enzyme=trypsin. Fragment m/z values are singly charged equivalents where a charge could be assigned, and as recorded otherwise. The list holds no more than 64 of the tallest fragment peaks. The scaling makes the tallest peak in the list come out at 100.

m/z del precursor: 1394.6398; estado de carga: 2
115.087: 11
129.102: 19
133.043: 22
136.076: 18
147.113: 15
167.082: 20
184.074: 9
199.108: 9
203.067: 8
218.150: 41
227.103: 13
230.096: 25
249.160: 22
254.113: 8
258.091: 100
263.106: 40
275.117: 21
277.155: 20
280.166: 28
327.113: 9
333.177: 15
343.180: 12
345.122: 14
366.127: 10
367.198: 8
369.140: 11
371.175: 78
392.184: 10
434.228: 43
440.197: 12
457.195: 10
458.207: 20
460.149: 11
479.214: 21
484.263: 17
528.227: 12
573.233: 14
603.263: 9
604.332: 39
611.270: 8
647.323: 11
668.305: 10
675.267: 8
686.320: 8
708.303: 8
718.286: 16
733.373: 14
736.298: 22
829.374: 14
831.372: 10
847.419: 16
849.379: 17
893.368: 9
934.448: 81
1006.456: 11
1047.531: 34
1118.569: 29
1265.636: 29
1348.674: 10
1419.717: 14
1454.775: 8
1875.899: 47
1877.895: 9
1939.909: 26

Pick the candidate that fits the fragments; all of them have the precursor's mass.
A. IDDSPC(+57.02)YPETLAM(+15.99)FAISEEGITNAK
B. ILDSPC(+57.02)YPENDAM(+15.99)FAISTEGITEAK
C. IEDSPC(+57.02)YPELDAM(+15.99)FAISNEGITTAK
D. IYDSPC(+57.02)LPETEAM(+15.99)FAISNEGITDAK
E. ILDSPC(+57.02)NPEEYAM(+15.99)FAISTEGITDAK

Option D. The b and y ions that match come to 3 for A, 5 for B, 2 for C, 17 for D and 7 for E.

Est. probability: 99%
Marked peaks:
129.102	y1-H2O
133.043	imm(C(cam))
136.076	imm(Y)
147.113	y1
199.108	int(PE-CO)
203.067	int(DS)
218.150	y2
227.103	int(PE)
230.096	int(PC(+57.02)-CO)
249.160	a2
258.091	int(PC(+57.02))
277.155	b2
327.113	int(SPC(+57.02)-H2O)
333.177	y3
345.122	int(SPC(+57.02))
366.127	int(YDS)
371.175	int(PC(+57.02)L)
392.184	b3
434.228	y4
457.195	int(PETE)
458.207	int(SPC(+57.02)L)
460.149	int(DSPC(+57.02))
479.214	b4
604.332	y6
675.267	int(PETEAM(+15.99))
708.303	a6
718.286	b6-H2O
733.373	y7
736.298	b6
831.372	b7-H2O
847.419	y8
849.379	b7
934.448	y9
1047.531	y10
1118.569	y11
1265.636	y12
1348.674	y13-CH4SO
1419.717	y14-CH4SO
1875.899	y18-CH4SO
1939.909	y18